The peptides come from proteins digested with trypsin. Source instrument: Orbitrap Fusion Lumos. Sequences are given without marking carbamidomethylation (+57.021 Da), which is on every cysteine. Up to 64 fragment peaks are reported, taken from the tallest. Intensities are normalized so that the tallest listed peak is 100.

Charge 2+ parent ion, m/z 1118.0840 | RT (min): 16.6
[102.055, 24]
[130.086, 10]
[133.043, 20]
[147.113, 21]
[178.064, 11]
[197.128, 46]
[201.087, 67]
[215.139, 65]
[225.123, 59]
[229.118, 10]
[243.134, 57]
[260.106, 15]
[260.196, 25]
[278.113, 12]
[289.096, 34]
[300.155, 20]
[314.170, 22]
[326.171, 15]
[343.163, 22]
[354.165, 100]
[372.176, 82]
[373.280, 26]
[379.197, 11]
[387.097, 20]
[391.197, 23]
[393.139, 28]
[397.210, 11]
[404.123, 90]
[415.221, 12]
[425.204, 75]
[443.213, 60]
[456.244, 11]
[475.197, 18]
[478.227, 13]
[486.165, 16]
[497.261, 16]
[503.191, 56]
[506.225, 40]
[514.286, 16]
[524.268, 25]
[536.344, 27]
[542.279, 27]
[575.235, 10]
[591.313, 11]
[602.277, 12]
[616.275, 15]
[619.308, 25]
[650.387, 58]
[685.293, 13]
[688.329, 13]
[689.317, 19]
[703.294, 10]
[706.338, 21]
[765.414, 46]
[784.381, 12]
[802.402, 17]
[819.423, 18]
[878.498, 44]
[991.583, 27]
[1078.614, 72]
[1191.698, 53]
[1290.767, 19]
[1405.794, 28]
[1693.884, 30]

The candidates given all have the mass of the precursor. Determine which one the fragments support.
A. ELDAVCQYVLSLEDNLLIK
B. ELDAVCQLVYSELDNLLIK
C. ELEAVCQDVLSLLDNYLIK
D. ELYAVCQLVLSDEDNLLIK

Candidate C. How many b and y ions does each candidate match? 4 for A, 4 for B, 17 for C and 4 for D.

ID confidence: confident
Explained peaks: a(1)+ 102.055, y(1)-NH3+ 130.086, immonium C(cam) 133.043, y(1)+ 147.113, EA internal 201.087, a(2)+ 215.139, b(2)-H2O+ 225.123, LD internal 229.118, b(2)+ 243.134, VC internal 260.106, y(2)+ 260.196, NY internal 278.113, CQ internal 289.096, EAV internal 300.155, LEA internal 314.170, QDV internal 343.163, b(3)-H2O+ 354.165, b(3)+ 372.176, y(3)+ 373.280, NYL internal 391.197, DNY internal 393.139, CQD internal 404.123, a(4)+ 415.221, b(4)-H2O+ 425.204, b(4)+ 443.213, QDVL internal 456.244, VCQD internal 503.191, LDNY internal 506.225, a(5)+ 514.286, b(5)-H2O+ 524.268, y(4)+ 536.344, b(5)+ 542.279, y(5)+ 650.387, y(6)+ 765.414, y(7)+ 878.498, y(8)+ 991.583, y(9)+ 1078.614, y(10)+ 1191.698, y(11)+ 1290.767, y(12)+ 1405.794, y(14)+ 1693.884